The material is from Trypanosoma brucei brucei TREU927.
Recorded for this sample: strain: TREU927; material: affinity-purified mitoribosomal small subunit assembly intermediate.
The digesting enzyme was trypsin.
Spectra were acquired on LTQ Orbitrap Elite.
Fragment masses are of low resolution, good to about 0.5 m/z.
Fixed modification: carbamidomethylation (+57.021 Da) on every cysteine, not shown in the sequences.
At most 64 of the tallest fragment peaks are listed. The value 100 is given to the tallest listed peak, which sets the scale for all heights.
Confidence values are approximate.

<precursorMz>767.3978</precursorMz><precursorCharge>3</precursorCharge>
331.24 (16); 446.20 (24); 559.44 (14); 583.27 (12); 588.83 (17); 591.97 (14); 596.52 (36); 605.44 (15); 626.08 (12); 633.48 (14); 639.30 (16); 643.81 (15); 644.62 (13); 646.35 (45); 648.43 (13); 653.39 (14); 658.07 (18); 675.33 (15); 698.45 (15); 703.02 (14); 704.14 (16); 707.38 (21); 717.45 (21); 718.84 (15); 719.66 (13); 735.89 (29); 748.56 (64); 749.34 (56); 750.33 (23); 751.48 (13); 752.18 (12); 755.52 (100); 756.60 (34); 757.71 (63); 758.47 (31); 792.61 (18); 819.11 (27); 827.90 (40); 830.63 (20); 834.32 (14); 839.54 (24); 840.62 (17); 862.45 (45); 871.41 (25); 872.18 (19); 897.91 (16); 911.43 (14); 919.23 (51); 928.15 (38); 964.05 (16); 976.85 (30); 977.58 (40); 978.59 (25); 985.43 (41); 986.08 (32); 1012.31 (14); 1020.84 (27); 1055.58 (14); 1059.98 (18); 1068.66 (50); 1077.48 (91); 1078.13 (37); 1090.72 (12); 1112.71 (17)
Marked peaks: 331.24 y(3), 446.20 y(4), 559.44 y(5), 646.35 y(6), 658.07 b(12)(2+), 698.45 b(13)-H2O(2+), 707.38 b(13)(2+), 717.45 y(7), 735.89 b(14)(2+), 792.61 b(15)(2+), 819.11 b(16)-H2O(2+), 827.90 b(16)(2+), 830.63 y(8), 871.41 b(17)(2+), 928.15 b(18)(2+), 977.58 y(19)(2+), 985.43 b(19)(2+), 1068.66 b(21)-H2O(2+), 1077.48 b(21)(2+)
Suggested sequence: AFQLLHSETATDVGIASIDPSK
Probability correct: 99%
Mods: none
Molecular formula: C101H162N26O35
Intensity explained: 35%
Cleavages seen: 10 of 21
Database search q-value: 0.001
From protein: RESC1/2 CYTH-like domain-containing protein (28H13.250, Q586X1)
Species: Trypanosoma brucei